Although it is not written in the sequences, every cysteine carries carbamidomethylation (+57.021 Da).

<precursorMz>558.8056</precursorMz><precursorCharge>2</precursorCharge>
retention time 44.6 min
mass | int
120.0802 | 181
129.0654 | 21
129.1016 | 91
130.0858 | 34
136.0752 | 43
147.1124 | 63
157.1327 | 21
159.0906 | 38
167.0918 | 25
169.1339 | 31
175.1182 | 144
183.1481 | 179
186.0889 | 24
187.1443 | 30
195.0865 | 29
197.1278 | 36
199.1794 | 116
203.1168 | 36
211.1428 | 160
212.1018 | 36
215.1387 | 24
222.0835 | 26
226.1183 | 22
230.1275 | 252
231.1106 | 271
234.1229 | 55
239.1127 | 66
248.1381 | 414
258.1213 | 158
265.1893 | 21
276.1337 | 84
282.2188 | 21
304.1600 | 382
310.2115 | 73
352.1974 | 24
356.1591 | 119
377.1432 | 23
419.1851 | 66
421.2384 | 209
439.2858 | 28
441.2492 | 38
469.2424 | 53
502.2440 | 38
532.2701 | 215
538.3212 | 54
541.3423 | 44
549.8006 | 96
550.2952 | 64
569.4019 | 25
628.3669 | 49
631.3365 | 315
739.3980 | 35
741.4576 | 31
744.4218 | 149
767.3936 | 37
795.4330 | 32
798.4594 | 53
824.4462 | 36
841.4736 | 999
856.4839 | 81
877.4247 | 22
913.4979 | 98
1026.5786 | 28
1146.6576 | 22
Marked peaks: 175.1182: y1 +R | 304.1600: y2 +E | 419.1851: y3 +D | 532.2701: y4 +I | 631.3365: y5 +V | 744.4218: y6 +L | 841.4736: y7 +P | 421.2384: y7(2+) | 276.1337: b2 +QF | 824.4462: y7-17 | 258.1213: b2-18 | 356.1591: b3-17 | 469.2424: b4-17 | 795.4330: b7-18 | 248.1381: a2 | 549.8006: p-18(2+) | 550.2952: p-17(2+) | 183.1481: internal PL-28 | 211.1428: internal PL | 310.2115: internal PLV | 538.3212: internal PLVID | 120.0802: F immonium
Shortlist:
  QFPLVIDER | 0.99
Cleavages seen: 7 of 8 | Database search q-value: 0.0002 | Protein match: Ack-related non-receptor tyrosine kinase (ark-1, G5EBZ8) | Location: 991-999 | Observed mass: 1115.597 Da | Stretches of unproven order: Q1-F2

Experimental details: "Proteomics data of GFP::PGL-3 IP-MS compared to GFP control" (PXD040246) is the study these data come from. Sample species: Caenorhabditis elegans. Sample details: material: embryos; treatment: heat stress (26 °C); extract: GFP-Trap immunoprecipitation. Digestion protease: trypsin. The instrument was Orbitrap Exploris 480, and the fragmentation method was HCD.